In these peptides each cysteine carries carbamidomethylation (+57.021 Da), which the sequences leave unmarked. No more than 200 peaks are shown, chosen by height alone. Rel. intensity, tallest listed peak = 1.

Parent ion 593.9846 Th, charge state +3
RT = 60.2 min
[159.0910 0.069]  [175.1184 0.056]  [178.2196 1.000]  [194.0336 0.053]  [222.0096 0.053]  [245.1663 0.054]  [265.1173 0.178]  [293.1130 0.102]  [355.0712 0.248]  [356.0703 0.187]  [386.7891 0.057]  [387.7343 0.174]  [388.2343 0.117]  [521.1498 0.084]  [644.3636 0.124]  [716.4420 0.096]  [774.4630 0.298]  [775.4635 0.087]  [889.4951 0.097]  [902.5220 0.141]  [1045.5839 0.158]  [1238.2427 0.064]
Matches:
  YESLK(gg)GVDPK(gg)FLR (prob. 90%)
Modified residues: a diglycine remnant of ubiquitin on K5 and a diglycine remnant of ubiquitin on K10
Calculated mass: 1778.9315 Da
Intensity explained: 40%
Cleavages seen: 6 of 12
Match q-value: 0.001
From protein: Large ribosomal subunit protein eL29 (RPL29, P47914)
Species: Homo sapiens
Peak annotations:
774.46  y5
265.12  a2
387.73  y5++
1045.58  y8
644.36  y9++
388.23  y5++ M+1
293.11  b2
889.50  y6
775.46  y5 M+1
175.12  y1

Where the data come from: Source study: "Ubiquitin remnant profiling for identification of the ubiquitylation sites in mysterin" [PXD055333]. Organism(s): Homo sapiens. Sample conditions: strain: HEK293T; material: cells; extract: K-ε-GG ubiquitin remnant peptide enrichment. Proteins were cut into peptides with trypsin. The mass spectrometer used was Orbitrap Fusion Lumos, with HCD as the fragmentation method.